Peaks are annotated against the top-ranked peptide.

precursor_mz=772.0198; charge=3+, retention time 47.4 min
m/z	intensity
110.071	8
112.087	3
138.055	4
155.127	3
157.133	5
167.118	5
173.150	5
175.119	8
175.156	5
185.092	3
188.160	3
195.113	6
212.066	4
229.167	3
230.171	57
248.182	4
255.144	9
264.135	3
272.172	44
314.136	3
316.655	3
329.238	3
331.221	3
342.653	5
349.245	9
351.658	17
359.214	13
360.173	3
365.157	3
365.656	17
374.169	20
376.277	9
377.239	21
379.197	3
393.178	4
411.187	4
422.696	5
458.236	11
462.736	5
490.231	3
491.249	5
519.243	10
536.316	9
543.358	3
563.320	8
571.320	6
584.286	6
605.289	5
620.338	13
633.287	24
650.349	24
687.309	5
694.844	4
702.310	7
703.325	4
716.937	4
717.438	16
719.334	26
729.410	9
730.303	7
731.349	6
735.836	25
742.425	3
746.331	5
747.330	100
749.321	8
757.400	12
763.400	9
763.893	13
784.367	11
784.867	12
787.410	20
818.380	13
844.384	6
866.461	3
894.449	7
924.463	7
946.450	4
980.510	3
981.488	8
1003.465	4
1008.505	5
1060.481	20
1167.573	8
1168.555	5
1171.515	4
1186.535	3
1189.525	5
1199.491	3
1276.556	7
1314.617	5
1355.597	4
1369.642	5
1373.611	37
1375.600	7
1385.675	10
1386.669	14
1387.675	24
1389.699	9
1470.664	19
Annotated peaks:
175.119 → y_1 +R
272.172 → y_2 +P
458.236 → y_4 +GE
571.320 → y_5 +I
731.349 → y_6 +C(+57.02)
818.380 → y_7 +S
946.450 → y_8 +Q
1003.465 → y_9 +G
1060.481 → y_10 +G
1189.525 → y_11 +E
1276.556 → y_12 +S
1373.611 → y_13 +P
687.309 → y_13++
1470.664 → y_14 +P
735.836 → y_14++
784.367 → y_15++ +P
359.214 → b_1 +(+229.16)-E
519.243 → b_2 +C(+57.02)
633.287 → b_3 +N
747.330 → b_4 +N
844.384 → b_5 +P
255.144 → y_2-NH3
1171.515 → y_11-H2O
1355.597 → y_13-H2O
730.303 → b_4-NH3
331.221 → a_1
491.249 → a_2
605.289 → a_3
719.334 → a_4
167.118 → internal PP-CO
185.092 → internal PS
195.113 → internal PP
314.136 → internal PSE
379.197 → internal PPPS
411.187 → internal PPSE
112.087 → imm(R-NH3)
230.171 → cleaved tag
784.867 → y_15++ isotope
Possible sequences:
- (+229.16)-EC(+57.02)NNPPPSEGGQSC(+57.02)IGEPR [secure]
Mods: a TMT 6/10/11-plex tag on the N-terminus, carbamidomethylation on C2 and carbamidomethylation on C14
Formula: C90[13C]4H149N28[15N]O35S2
Calculated mass: 2313.0317 Da
Error: +2.5 ppm
Observed mass: 2313.038 Da
Looks chimeric with: (+229.16)-FWGHHNC(+57.02)K(+229.16) [z=2] - y_1 376.277, b_2 563.320, b_3 620.338, y_3 650.349, b_4 757.400, y_4 787.410, y_5 924.463, y_6 981.488, b_6 1008.505, y_7 1167.573

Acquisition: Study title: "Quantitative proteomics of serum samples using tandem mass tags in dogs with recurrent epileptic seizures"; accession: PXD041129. Organism(s): Canis lupus. Experimental condition: material: serum. The enzyme used for digestion was trypsin. The mass spectrometer used for acquisition was Q Exactive.